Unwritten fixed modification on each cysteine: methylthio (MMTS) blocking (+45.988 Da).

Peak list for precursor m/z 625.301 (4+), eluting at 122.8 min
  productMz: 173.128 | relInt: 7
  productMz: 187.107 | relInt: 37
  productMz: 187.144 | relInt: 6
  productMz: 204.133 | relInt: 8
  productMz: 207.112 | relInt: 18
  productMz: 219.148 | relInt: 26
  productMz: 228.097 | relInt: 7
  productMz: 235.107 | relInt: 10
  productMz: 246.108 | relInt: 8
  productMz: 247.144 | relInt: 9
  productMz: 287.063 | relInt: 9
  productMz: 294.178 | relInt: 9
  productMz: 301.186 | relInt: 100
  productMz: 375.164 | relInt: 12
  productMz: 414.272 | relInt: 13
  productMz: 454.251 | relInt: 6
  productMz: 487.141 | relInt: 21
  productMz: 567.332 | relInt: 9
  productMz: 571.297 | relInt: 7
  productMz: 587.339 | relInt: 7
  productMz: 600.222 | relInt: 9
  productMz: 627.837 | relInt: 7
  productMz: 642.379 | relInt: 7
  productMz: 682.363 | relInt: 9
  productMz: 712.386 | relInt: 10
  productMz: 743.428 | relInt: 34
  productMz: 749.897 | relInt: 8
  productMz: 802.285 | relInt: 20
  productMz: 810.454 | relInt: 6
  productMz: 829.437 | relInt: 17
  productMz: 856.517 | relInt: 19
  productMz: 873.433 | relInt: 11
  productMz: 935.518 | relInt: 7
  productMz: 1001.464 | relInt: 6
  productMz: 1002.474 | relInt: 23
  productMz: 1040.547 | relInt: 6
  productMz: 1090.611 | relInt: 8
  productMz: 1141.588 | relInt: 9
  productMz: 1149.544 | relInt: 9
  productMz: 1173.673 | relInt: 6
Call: HCAEISDPTMLLTTEKDLAHAR
Posterior probability: 0.99
Modified residues: only the fixed ones; Formula: C104H172N30O35S3; Monoisotopic mass: 2497.1764 Da; Share of listed intensity explained: 22%; Cleavages seen: 12 of 21; From protein: Sideroflexin FSF1 (FSF1, Q12029); Location: 27-48; Precursor neutral mass: 2497.175 Da
Peak identities:
m/z 487.141: b4
m/z 802.285: b7
m/z 287.063: b2
m/z 600.222: b5
m/z 567.332: y5
m/z 682.363: y6
m/z 1141.588: y10
m/z 749.897: y13++
m/z 627.837: y11++
m/z 571.297: y10++
m/z 810.454: y7
m/z 454.251: y4
m/z 1040.547: y9

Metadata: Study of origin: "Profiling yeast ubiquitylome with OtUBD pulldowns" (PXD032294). The sample material stems from Saccharomyces cerevisiae. Experimental condition: material: whole cell lysate, affinity pulldown eluate; medium: YPD; time: mid-exponential phase. Protease for the digest: trypsin. Run on Q Exactive.